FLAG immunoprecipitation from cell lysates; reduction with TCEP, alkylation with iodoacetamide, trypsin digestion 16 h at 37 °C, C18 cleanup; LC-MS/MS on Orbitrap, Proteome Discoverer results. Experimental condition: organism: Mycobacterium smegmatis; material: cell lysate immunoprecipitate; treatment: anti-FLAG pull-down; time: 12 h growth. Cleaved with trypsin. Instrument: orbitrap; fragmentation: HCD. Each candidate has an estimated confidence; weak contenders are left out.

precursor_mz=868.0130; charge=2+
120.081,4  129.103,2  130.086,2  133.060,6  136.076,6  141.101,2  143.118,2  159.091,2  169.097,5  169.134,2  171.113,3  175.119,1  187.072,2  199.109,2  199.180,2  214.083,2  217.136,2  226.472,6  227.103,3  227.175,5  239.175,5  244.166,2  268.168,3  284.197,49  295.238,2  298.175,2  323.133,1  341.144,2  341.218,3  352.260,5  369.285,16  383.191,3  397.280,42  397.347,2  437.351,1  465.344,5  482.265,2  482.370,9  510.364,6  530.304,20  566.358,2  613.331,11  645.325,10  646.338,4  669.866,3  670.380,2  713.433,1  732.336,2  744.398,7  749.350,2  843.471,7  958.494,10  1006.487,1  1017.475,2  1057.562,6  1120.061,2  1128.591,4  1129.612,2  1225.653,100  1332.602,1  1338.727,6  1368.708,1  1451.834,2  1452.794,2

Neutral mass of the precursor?
1734.011 Da, calculated as (m/z − 1.00728) × 2.

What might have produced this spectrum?
GLILLPAVDVVN(+0.98)GQAVR (99%)

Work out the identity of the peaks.
1225.65 is y12+, 284.20 is b3+, 397.28 is b4+, 530.30 is y5+, 369.29 is a4+, 613.33 is y12++, 645.33 is y6+, 958.49 is y9+, 482.37 is a5+, 843.47 is y8+, 744.40 is y7+, 1338.73 is y13+, 1057.56 is y10+, 510.36 is b5+, 169.10 is int. PA, 227.18 is int. LI, 1128.59 is y11+, 171.11 is b2+, 383.19 is int. PAVD, 268.17 is int. PAV, 669.87 is y13++, 199.18 is int. LI-CO, 143.12 is a2+, 141.10 is int. PA-CO, 175.12 is y1+